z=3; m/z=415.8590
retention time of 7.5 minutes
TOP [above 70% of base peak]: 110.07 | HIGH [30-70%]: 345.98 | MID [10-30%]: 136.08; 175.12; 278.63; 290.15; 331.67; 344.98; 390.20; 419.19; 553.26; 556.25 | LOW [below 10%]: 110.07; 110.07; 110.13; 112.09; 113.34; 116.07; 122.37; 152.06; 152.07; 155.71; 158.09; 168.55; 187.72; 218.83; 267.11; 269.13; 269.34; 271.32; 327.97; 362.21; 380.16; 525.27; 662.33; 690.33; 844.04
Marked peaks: 110.07 = H immonium, 175.12 = y_1, 390.20 = b_1, 419.19 = y_3, 278.63 = y_4++, 556.25 = y_4, 553.26 = b_2, 290.15 = y_2, 136.08 = Y immonium, 525.27 = a_2, 690.33 = b_3, 662.33 = a_3, 267.11 = internal-HE, 362.21 = a_1, 158.09 = y_1-NH3, 112.09 = R-NH3 immonium
Suggested sequence: [TMT6plex]-C[Carbamidomethyl]YHHEDR - 99%
Modified residues: a TMT 6/10/11-plex tag on the N-terminus and carbamidomethylation on C1
Chemical formula: C49[13C]4H77N16[15N]O16S
Monoisotopic mass: 1244.5559 Da
Error: -0.6 ppm
Matched intensity: 62%
Bonds covered: 6 of 6
Residues the ladder does not order: none

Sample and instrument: Species: Mus musculus. The protease here was trypsin. Instrument = Orbitrap Exploris 240; fragmentation = HCD.